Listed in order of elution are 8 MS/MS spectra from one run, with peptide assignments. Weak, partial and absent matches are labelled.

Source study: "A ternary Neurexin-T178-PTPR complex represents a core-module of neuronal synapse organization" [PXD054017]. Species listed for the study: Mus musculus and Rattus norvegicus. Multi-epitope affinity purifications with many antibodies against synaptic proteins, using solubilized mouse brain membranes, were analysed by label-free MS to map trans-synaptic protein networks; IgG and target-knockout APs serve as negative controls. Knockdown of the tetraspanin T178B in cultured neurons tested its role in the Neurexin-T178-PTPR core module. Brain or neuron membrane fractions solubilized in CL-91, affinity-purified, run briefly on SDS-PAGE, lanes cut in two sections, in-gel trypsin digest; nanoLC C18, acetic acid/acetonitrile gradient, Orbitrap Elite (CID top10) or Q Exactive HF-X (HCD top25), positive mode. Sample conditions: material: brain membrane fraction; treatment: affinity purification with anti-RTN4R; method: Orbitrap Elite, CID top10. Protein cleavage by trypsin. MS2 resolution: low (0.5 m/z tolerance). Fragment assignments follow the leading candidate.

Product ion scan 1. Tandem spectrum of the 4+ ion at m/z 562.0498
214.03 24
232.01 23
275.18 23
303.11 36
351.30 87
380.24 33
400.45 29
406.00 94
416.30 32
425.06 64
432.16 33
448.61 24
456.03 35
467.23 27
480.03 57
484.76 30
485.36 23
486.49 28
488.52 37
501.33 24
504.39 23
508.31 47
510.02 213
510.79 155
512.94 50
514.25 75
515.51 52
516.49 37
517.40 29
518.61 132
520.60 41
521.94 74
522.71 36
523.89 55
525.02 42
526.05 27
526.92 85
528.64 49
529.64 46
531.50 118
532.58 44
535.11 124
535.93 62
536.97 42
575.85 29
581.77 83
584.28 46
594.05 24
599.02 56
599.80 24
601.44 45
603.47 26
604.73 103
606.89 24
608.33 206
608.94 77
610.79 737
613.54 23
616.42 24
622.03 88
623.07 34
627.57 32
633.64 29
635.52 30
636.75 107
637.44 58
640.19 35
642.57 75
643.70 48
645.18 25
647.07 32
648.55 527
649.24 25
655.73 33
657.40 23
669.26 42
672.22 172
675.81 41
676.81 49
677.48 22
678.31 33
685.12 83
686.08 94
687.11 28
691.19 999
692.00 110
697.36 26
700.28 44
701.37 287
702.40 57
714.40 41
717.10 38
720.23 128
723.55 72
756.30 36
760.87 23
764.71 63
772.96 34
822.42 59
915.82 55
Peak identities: {"701.37": "y7", "351.30": "y7²⁺", "608.33": "y12²⁺", "406.00": "y12³⁺", "581.77": "y16³⁺", "610.79": "y17³⁺ +S", "648.55": "y18³⁺ +L", "720.23": "y21³⁺ +SGA", "232.01": "b3 +SSG", "303.11": "b4 +A", "416.30": "b5 +L", "672.22": "y13²⁺ or y19³⁺", "691.19": "y20³⁺ or b21³⁺", "702.40": "y7 iso1"}
What it could be:
#1 SSGALSVDK[+57.0215]KPTSTKPSSSAPR | tentative, 50%
#2 SSGALSVD[+57.0215]KKPTSTKPSSSAPR | speculative, 10%
#3 SSGALSVDKK[+57.0215]PTSTKPSSSAPR | speculative, 10%
#4 something else | speculative, 30%
These differ only in where the modification sits.

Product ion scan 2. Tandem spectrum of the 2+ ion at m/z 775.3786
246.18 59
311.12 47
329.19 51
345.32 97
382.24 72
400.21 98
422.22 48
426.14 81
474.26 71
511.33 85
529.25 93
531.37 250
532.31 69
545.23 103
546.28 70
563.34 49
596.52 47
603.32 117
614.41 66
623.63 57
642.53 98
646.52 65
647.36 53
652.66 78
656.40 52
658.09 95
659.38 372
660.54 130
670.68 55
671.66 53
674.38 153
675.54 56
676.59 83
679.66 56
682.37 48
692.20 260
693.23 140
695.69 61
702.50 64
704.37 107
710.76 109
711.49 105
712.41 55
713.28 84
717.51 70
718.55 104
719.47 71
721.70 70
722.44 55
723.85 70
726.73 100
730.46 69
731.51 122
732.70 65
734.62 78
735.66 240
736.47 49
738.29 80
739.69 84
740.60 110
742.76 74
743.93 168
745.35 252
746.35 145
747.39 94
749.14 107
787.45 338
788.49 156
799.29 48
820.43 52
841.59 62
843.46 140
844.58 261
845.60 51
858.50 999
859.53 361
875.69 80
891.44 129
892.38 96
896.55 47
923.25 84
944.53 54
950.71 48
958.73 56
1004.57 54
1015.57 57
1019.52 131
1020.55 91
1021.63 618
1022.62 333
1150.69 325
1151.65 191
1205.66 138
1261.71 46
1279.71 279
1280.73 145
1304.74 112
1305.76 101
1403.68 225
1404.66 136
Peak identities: {"246.18": "y2 +VK", "345.32": "y3 +V", "531.37": "y4 +E[+57.0215]", "659.38": "y5 +Q", "787.45": "y6 +Q", "858.50": "y7 +A", "1021.63": "y8 +Y", "1150.69": "y9 +E", "1279.71": "y10 +E", "704.37": "y12²⁺ +GA", "400.21": "b5", "529.25": "b6 +E", "692.20": "b7 +Y", "891.44": "b9 +AQ", "1019.52": "b10 +Q", "1205.66": "b11 +E[+57.0215]", "1304.74": "b12 +V", "1403.68": "b13 +V", "841.59": "y7-NH3", "1004.57": "y8-NH3", "1261.71": "y10-H2O", "382.24": "b5-H2O", "674.38": "b7-H2O", "745.35": "b8-H2O", "511.33": "b6-H2O or y8²⁺", "532.31": "y4 iso1", "660.54": "y5 iso1", "675.54": "b7-H2O iso1", "693.23": "b7 iso1", "746.35": "b8-H2O iso1", "788.49": "y6 iso1", "859.53": "y7 iso1", "1020.55": "b10 iso1", "1022.62": "y8 iso1", "1151.65": "y9 iso1", "1280.73": "y10 iso1", "1305.76": "b12 iso1", "1404.66": "b13 iso1"}
What it could be:
#1 AAGAEEYAQQE[+57.0215]VVK | good, 90%
Calculated monoisotopic mass: 1548.7420 Da
Explained intensity: 60%

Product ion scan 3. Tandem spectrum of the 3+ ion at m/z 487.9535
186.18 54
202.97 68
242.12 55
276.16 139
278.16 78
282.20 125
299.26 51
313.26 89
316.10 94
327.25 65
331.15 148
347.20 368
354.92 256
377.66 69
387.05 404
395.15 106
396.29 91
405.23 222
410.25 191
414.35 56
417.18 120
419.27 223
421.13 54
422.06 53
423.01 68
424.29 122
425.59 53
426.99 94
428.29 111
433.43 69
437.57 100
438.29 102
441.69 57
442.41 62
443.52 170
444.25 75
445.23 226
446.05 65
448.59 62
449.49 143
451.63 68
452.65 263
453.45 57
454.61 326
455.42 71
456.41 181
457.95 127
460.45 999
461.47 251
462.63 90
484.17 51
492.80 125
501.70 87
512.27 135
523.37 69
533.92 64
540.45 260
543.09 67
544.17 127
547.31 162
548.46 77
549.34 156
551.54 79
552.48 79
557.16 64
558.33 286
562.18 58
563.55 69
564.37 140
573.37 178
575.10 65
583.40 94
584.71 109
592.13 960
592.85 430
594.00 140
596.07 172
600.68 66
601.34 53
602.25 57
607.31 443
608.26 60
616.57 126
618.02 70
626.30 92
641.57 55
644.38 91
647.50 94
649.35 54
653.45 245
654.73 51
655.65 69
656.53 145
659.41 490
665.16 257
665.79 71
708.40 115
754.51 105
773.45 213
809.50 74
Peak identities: {"276.16": "y2 +TR", "347.20": "y3 +A", "460.45": "y4 +L", "607.31": "y5 +M[+15.9949]", "708.40": "y6 +T", "354.92": "y6²⁺", "809.50": "y7 +T", "405.23": "y7²⁺", "299.26": "b2 +LK[+57.0215]", "540.45": "b5 +GAI", "653.45": "b6 +L", "327.25": "b6²⁺", "754.51": "b7 +T", "428.29": "b8²⁺ +T", "558.33": "b10²⁺ +M[+15.9949]L", "644.38": "b12²⁺ +AT", "282.20": "b2-NH3", "410.25": "b4-NH3", "523.37": "b5-NH3", "461.47": "y4 iso1", "608.26": "y5 iso1"}
What it could be:
#1 LK[+57.0215]GAILTTM[+15.9949]LATR | tentative, 55%
#2 [+57.0215]-LKGAILTTM[+15.9949]LATR | speculative, 15%
#3 something else | speculative, 30%
These differ only in where the modification sits.

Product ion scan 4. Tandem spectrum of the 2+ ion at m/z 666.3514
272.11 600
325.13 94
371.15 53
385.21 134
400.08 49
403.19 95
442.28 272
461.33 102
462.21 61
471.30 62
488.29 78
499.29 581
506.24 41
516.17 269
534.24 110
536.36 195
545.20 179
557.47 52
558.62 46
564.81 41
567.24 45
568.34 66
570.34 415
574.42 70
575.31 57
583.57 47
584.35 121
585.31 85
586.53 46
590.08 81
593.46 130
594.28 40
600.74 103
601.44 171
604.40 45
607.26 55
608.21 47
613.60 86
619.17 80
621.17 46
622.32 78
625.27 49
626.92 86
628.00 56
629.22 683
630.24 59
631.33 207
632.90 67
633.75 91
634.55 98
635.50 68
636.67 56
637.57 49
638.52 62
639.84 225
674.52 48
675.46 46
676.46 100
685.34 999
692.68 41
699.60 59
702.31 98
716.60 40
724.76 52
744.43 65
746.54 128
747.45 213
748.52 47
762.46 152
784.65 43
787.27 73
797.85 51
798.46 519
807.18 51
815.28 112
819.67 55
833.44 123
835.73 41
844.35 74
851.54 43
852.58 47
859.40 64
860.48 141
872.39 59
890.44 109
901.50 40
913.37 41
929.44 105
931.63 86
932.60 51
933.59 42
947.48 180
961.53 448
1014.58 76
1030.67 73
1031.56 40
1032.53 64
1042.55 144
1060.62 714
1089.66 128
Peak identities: {"272.11": "y2 +PR", "385.21": "y3 +I", "442.28": "y4 +G", "499.29": "y5 +G", "570.34": "y6 +A", "685.34": "y7 +D", "798.46": "y8 +L", "961.53": "y9 +Y", "1089.66": "y10 +Q", "371.15": "b3 +[+27.9949]-ITQ", "534.24": "b4 +Y", "762.46": "b6 +LD", "833.44": "b7 +A", "890.44": "b8 +G", "947.48": "b9 +G", "1060.62": "b10 +I", "516.17": "b4-H2O", "744.43": "b6-H2O", "872.39": "b8-H2O", "929.44": "b9-H2O", "1042.55": "b10-H2O", "506.24": "a4", "1032.53": "a10"}
What it could be:
#1 [+27.9949]-ITQYLDAGGIPR | fair, 80%
#2 IT[+27.9949]QYLDAGGIPR | speculative, 5%
These differ only in where the modification sits.

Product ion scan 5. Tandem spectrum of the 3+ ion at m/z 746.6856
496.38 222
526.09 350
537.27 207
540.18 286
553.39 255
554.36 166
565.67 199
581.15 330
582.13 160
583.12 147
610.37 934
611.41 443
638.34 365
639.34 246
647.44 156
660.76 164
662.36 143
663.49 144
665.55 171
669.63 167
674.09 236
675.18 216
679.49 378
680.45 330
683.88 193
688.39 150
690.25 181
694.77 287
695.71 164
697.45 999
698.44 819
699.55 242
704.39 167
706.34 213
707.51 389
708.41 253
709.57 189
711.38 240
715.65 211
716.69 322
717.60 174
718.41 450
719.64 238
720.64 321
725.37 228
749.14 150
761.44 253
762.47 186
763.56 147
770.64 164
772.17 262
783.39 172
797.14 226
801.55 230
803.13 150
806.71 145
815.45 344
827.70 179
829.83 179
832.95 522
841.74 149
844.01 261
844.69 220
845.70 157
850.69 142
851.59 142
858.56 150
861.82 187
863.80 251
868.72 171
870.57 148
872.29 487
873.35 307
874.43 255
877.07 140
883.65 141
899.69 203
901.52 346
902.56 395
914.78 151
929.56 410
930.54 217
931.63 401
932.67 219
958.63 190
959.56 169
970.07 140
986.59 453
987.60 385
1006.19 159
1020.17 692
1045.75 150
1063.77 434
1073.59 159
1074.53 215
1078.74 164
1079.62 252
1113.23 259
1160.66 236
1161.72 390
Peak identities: {"496.38": "y4", "553.39": "y5 +G", "610.37": "y6 +G", "725.37": "y7 +S[+27.9949]", "929.56": "y9 +GF", "986.59": "y10 +G", "1073.59": "y11 +S", "1160.66": "y12 +S", "581.15": "y12²⁺", "868.72": "y19²⁺", "647.44": "b7", "931.63": "b11", "1078.74": "b12 +F", "872.29": "b20²⁺", "611.41": "y6 iso1", "930.54": "y9 iso1"}
What it could be:
#1 ISSSKGSLGGGFSSGGFS[+27.9949]GGSFSR | speculative, 35%
#2 ISSSKGSLGGGFSSGGFSGGSFS[+27.9949]R | speculative, 25%
#3 ISSSKGSLGGGFSSGGFSGGS[+27.9949]FSR | speculative, 15%
#4 ISSSKGSLGGGFSS[+27.9949]GGFSGGSFSR | speculative, 5%
#5 something else | speculative, 20%
These differ only in where the modification sits.

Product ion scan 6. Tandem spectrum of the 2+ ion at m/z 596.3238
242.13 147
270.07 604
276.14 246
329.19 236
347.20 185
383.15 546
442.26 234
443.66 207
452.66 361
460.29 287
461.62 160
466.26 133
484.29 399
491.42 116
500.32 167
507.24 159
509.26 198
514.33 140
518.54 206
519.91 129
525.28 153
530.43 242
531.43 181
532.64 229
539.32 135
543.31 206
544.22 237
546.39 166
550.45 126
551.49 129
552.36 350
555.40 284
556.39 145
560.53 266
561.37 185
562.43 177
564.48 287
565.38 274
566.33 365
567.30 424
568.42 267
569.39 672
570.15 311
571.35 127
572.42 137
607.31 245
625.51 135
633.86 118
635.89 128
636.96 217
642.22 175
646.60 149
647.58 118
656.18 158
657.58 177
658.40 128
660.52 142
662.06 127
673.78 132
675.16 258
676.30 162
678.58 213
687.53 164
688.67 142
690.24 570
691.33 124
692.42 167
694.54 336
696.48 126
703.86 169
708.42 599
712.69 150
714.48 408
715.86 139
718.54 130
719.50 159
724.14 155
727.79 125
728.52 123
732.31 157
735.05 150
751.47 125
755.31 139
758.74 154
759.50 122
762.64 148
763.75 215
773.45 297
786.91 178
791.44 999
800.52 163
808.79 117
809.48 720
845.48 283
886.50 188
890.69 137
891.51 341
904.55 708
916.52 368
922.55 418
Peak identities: {"276.14": "y2 +TR", "347.20": "y3 +A", "460.29": "y4 +L", "607.31": "y5 +M[+15.9949]", "708.42": "y6 +T", "809.48": "y7 +T", "922.55": "y8 +L", "270.07": "b3 +[+27.9949]-GAI", "383.15": "b4 +L", "484.29": "b5 +T", "732.31": "b7 +TM[+15.9949]", "845.48": "b8 +L", "916.52": "b9 +A", "329.19": "y3-H2O", "466.26": "b5-H2O", "567.30": "b6-H2O", "242.13": "a3"}
What it could be:
#1 [+27.9949]-GAILTTM[+15.9949]LATR | good, 90%
Calculated monoisotopic mass: 1190.6329 Da
Explained intensity: 25%

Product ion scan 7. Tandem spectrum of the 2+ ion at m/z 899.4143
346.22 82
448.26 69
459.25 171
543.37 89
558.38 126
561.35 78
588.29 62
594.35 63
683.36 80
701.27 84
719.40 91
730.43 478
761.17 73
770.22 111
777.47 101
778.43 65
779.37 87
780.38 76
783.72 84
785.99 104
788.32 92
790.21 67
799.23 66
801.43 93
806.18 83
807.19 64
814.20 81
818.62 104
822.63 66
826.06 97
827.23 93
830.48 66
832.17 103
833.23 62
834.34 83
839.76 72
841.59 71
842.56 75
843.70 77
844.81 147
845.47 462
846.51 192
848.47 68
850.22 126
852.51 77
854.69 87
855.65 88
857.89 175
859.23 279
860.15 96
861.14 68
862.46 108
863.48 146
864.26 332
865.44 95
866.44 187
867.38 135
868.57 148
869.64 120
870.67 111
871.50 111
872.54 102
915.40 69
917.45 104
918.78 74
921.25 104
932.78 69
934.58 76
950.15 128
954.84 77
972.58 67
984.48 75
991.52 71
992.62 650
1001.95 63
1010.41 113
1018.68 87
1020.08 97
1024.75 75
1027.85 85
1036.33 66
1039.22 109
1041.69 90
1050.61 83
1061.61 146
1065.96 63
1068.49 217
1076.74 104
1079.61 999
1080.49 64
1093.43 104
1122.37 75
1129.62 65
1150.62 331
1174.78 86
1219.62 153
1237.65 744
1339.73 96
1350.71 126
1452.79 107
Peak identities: {"346.22": "y3 +GNR", "459.25": "y4 +L", "558.38": "y5 +V", "730.43": "y7 +GD", "845.47": "y8 +N[+0.9840]", "992.62": "y9 +F", "1079.61": "y10 +S", "1150.62": "y11 +A", "1237.65": "y12 +S", "1350.71": "y13 +L", "448.26": "b5", "561.35": "b6 +L", "719.40": "b8 +SA", "1068.49": "b11 +SFN[+0.9840]", "1339.73": "b14 +GDV", "1452.79": "b15 +L", "1219.62": "y12-H2O", "543.37": "b6-H2O", "701.27": "b8-H2O", "788.32": "b9-H2O", "846.51": "y8 iso1", "1080.49": "y10 iso1"}
What it could be:
#1 SSSDALSASFN[+0.9840]GDVLGNR | firm, 98%
Calculated monoisotopic mass: 1796.8177 Da
Explained intensity: 42%

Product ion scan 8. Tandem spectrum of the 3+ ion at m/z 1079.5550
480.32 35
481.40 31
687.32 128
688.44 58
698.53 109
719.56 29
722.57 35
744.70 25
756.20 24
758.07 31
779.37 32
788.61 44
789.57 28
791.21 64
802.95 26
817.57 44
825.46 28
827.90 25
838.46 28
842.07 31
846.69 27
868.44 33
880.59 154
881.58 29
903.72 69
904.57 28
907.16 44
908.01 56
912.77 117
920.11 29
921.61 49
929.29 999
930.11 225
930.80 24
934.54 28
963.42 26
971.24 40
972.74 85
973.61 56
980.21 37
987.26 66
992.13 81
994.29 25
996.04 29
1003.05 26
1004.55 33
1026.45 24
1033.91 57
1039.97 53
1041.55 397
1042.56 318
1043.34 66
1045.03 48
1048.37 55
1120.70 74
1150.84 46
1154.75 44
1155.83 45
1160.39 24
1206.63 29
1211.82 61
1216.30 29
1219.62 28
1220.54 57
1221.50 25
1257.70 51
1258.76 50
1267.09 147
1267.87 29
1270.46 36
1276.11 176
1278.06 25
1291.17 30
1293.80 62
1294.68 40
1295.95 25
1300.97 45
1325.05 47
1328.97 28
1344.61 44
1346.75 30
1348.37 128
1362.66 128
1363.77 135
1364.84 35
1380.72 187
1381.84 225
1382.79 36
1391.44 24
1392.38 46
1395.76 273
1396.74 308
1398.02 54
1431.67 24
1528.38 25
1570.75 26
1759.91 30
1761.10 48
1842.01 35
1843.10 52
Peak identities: {"687.32": "y7", "1041.55": "y11", "1154.75": "y12 +L", "1395.76": "y15 +PSG", "698.53": "y15²⁺", "1759.91": "y19", "880.59": "y19²⁺", "929.29": "y20²⁺ +P", "972.74": "y21²⁺ +S", "1206.63": "b12", "1293.80": "b13 +S", "1380.72": "b14 +S", "1842.01": "b19", "921.61": "b19²⁺", "1276.11": "b27²⁺", "1362.66": "b14-H2O", "1363.77": "b14-NH3", "912.77": "b19-H2O²⁺", "1267.09": "b27-H2O²⁺ or b27-NH3²⁺", "688.44": "y7 iso1", "1042.56": "y11 iso1", "1294.68": "b13 iso1", "1364.84": "b14-NH3 iso1"}
What it could be:
#1 LN[+0.9840]NLSPASHLASSSPPPGLPSGLPSGLPSGSPSR | speculative, 15%
#2 LNN[+0.9840]LSPASHLASSSPPPGLPSGLPSGLPSGSPSR | speculative, 15%
#3 something else | fair, 70%
These differ only in where the modification sits.